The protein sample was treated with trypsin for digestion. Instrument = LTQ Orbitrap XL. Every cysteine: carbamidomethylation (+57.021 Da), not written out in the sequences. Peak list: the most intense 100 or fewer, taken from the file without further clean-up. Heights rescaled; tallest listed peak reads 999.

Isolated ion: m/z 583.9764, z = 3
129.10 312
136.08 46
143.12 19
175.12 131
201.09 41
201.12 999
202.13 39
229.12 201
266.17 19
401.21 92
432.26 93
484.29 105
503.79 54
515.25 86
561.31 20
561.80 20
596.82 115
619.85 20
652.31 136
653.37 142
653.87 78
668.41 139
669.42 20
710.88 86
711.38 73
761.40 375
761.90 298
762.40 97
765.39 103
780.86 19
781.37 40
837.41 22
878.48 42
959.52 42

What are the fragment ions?
175.12: y(1)
401.21: y(3)
515.25: y(4)
652.31: y(5)
765.39: y(6)
878.48: y(7)
503.79: y(8)²⁺
561.31: y(9)²⁺
596.82: y(10)²⁺
653.37: y(11)²⁺
710.88: y(12)²⁺
761.40: y(13)²⁺
229.12: b(2)
201.12: a(2)
202.13: a(2)+i
653.87: y(11)²⁺+i
711.38: y(12)²⁺+i
761.90: y(13)²⁺+i
762.40: y(13)²⁺+2i

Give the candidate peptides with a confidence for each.
DITDLADKLLHNPER - 99%

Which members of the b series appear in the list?
b2.